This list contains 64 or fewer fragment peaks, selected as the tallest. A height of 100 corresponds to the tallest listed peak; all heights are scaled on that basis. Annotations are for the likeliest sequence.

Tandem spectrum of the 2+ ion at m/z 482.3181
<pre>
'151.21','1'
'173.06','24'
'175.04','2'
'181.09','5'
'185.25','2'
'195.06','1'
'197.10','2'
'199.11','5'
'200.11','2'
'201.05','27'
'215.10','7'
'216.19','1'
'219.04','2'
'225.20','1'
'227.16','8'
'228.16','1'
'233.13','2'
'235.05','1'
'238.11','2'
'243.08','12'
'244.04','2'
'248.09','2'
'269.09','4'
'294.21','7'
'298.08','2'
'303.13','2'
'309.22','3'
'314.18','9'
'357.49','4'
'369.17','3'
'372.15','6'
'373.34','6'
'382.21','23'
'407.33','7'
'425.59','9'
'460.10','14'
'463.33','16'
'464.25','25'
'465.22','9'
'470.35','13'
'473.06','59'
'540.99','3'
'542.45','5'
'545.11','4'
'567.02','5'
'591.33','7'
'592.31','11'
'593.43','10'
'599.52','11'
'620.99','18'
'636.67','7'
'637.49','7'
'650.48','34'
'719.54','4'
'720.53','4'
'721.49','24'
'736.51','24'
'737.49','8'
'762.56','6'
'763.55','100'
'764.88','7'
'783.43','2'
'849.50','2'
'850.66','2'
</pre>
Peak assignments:
  763.55 y7
  473.06 parent-H2O++
  650.48 y6
  201.05 b2
  173.06 a2
  382.21 y7++
  593.43 y5
  314.18 b3
  294.21 y2
  407.33 y3
  181.09 y1
  783.43 b8
Peptide matches: {"TVIGSVLLR[Label:13C(6)]": "99%"}
Mods: a heavy SILAC label on R9
Chemical formula: C37[13C]6H80N12O12
Bond coverage: 6 of 8
Organism: Homo sapiens

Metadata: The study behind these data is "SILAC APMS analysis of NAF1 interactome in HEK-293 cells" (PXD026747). The sample material stems from Homo sapiens. Digestion protease: trypsin. The experiment used LTQ Orbitrap Elite as its mass spectrometer. MS2 resolution: low (0.5 m/z tolerance).